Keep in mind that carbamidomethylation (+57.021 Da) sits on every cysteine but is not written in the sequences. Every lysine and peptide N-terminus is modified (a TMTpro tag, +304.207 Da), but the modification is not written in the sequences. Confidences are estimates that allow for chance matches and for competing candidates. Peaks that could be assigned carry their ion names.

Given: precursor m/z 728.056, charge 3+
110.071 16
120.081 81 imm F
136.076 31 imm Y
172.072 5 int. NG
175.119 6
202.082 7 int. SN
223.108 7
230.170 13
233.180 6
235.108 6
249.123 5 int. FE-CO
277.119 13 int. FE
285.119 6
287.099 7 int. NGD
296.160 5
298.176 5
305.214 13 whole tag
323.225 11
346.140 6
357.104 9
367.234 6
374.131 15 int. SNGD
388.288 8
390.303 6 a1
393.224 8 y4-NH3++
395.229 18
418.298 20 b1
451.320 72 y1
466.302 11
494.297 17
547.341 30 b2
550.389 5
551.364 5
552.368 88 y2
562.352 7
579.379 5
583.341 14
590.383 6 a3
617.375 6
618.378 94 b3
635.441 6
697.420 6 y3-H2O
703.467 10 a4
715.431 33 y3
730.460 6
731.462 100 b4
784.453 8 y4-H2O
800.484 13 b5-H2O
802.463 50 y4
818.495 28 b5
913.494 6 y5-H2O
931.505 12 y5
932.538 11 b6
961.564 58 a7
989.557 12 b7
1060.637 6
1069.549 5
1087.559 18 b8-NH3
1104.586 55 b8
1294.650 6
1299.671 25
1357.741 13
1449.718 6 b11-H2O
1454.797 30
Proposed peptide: IEAISNGDFESYTK, 99%
Theoretical neutral mass: 2181.1451 Da
Cleavages seen: 13 of 13
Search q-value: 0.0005
Species: Rattus norvegicus
Neutral mass: 2181.146 Da
Termini: one end was not made by the enzyme
Order not fixed by the main ion series: none

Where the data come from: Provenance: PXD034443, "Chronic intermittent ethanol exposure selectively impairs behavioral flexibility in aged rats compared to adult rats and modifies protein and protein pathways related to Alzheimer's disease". Organism(s): Rattus norvegicus. Conditions of this sample: material: hippocampus; time: young adult (8 weeks old at start); tmt mix: ethanol gavage and water gavage rats; fraction: 24. The enzyme used for digestion was trypsin. Spectrometer: Q Exactive HF.